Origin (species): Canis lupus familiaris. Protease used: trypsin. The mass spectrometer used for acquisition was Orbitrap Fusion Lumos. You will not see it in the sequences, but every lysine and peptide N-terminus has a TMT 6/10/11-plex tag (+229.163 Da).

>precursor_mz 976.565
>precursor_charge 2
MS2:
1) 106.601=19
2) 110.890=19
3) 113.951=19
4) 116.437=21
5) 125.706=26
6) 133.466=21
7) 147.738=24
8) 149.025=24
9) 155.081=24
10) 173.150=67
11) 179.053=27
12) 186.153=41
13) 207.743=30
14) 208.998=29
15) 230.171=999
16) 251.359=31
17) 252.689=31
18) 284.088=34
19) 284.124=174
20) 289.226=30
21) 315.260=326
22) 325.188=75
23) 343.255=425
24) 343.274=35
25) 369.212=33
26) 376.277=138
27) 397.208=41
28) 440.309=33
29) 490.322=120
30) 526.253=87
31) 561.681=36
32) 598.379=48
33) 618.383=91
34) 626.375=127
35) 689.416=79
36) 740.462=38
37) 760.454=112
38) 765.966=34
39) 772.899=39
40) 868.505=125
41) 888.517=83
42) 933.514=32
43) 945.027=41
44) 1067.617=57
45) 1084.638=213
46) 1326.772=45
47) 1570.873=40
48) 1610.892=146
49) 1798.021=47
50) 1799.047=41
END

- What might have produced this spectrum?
  LPGELEPVQAAQNK, probability 0.99

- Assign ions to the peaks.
  376.28 is y1, 490.32 is y2, 618.38 is y3, 689.42 is y4, 760.45 is y5, 888.52 is y6, 1084.64 is y8, 1326.77 is y10, 343.26 is b1, 440.31 is b2, 626.38 is b4, 868.51 is b6, 1067.62 is y8-17, 315.26 is a1, 598.38 is a4, 284.12 is int PGE, 325.19 is int PVQ, 397.21 is int PGEL, 526.25 is int PGELE, 230.17 is cleaved tag

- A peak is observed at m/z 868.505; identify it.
  The ion observed at m/z 868.505 is b6. It represents the first 6 residues (LPGELE), charge 1+.

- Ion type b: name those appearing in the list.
  b1, b2, b4 and b6.

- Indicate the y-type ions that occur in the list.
  y1, y2, y3, y4, y5, y6, y8 and y10.